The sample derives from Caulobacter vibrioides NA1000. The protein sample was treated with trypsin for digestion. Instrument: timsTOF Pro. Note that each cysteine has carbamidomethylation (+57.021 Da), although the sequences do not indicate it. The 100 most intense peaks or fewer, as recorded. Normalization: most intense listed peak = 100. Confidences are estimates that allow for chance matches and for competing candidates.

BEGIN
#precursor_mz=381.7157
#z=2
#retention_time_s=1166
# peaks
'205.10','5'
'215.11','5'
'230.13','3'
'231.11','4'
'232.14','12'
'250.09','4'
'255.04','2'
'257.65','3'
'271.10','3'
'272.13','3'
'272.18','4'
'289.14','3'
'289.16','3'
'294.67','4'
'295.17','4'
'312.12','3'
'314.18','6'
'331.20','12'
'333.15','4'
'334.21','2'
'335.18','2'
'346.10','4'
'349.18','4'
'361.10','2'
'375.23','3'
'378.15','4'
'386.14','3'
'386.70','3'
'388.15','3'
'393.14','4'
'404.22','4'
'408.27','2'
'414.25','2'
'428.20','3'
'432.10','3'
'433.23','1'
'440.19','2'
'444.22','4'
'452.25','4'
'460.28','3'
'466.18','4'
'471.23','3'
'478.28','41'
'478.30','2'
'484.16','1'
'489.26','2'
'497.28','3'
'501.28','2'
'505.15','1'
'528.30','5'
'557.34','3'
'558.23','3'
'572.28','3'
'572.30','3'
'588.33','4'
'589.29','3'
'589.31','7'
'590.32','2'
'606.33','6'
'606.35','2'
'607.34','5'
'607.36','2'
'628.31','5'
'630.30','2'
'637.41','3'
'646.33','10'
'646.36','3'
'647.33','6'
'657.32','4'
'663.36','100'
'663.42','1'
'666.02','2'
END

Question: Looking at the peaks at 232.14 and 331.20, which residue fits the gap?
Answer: Subtraction gives 99.06, which matches the residue mass of valine (V) (99.07).

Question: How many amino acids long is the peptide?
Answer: 7 residues.

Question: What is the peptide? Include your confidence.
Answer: VGQFVGR
ID confidence: 0.99
Also possible: none in contention

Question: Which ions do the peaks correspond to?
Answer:
ion	m/z
y6	663.36
y4	478.28
y2	232.14
y3	331.20
y6-NH3	646.33
y5-NH3	589.31
y5	606.33
y6-NH3 isotope	647.33
y3-NH3	314.18
y2-NH3	215.11